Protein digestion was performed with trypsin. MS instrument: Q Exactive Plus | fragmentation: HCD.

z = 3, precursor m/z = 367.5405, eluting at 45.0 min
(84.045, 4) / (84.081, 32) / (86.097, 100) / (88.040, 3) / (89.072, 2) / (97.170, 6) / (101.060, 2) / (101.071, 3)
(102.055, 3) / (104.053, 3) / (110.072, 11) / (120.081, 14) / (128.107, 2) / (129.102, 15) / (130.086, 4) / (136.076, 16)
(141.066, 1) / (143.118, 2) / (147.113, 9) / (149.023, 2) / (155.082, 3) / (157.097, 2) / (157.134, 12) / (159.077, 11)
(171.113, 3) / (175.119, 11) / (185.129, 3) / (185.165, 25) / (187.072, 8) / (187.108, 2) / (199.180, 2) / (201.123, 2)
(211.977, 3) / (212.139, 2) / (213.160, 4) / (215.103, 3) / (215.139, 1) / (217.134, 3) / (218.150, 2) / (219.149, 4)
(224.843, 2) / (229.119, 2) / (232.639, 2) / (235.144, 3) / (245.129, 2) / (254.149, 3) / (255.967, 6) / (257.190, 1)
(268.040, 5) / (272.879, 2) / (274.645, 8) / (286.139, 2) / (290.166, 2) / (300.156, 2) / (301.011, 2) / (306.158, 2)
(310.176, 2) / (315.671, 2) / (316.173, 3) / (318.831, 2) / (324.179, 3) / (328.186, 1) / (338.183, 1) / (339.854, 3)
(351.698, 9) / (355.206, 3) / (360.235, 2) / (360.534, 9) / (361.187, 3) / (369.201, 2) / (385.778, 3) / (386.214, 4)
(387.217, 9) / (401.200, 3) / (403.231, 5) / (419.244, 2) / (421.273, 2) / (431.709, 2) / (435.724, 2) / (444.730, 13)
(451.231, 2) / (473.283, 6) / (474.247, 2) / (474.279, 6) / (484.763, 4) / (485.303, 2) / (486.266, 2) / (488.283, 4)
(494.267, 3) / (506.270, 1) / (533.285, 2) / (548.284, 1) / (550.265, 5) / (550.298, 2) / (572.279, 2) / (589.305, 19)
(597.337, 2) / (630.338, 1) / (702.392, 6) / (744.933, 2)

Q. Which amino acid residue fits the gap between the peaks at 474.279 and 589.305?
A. The residue mass of aspartate (D) is 115.027, which matches the gap of 115.026.

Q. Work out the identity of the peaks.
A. 86.097 L/I immonium; 84.081 K-NH3 immonium; 185.165 a2; 589.305 y5; 444.730 y8++; 175.119 y1; 351.698 y6++; 387.217 y7++; 474.279 y4; 702.392 y6; 213.160 b2; 494.267 y9++; 88.040 D immonium; 310.176 b3-H2O; 286.139 int. VDA; 300.156 int. DAI; 360.235 y3; 572.279 y5-NH3; 435.724 y8-H2O++; 328.186 b3

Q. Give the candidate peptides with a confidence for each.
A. LVDAIDNGKR
Probability: 99%

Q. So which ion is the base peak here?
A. The ion at m/z 86.097 is L/I immonium, corresponding to the immonium ion of leucine or isoleucine.

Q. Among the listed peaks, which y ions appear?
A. y1, y3, y4, y5, y6, y7, y8 and y9.

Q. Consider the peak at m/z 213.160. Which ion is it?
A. The ion b2 accounts for m/z 213.160: the first 2 residues (LV), charge 1+.